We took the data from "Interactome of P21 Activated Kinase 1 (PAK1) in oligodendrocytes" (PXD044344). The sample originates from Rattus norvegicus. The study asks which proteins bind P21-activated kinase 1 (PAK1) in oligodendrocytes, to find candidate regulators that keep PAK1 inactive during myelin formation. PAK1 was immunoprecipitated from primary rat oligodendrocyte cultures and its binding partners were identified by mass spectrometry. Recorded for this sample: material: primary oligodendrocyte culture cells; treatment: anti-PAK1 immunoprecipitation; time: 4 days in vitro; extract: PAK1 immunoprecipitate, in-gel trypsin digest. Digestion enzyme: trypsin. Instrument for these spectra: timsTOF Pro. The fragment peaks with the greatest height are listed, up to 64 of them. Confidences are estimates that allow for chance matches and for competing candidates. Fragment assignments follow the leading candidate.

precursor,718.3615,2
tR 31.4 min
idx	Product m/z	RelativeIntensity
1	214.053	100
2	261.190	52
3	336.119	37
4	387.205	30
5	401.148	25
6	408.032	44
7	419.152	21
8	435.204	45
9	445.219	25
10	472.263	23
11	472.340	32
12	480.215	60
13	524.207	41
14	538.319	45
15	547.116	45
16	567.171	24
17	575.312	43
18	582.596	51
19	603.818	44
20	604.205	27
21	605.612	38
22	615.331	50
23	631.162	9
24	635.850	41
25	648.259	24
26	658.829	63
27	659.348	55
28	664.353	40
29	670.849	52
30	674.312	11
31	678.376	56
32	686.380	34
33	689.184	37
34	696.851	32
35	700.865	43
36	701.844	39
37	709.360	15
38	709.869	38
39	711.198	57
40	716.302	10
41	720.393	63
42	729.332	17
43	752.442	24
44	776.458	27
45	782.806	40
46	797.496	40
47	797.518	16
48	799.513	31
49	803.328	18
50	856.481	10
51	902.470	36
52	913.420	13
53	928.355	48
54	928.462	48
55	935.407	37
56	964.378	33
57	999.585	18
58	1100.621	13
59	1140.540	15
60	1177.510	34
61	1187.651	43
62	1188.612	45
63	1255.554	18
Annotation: 797.518 [y7] | 999.585 [y9] | 1100.621 [y10] | 1187.651 [y11] | 336.119 [b3] | 524.207 [b5] | 964.378 [b9] | 658.829 [y12-H2O++] | 419.152 [b4-H2O] | 709.360 [p-H2O++] | 709.869 [p-NH3++]
Leading candidate: TM[+15.9949]STSDPVEVLIK (confidence 0.98)
Modifications: oxidation on M2 | Molecular formula: C61H106N14O23S | Calculated mass: 1434.7276 Da | Mass error: -13.3 ppm | Backbone bonds with an ion: 6 of 12 | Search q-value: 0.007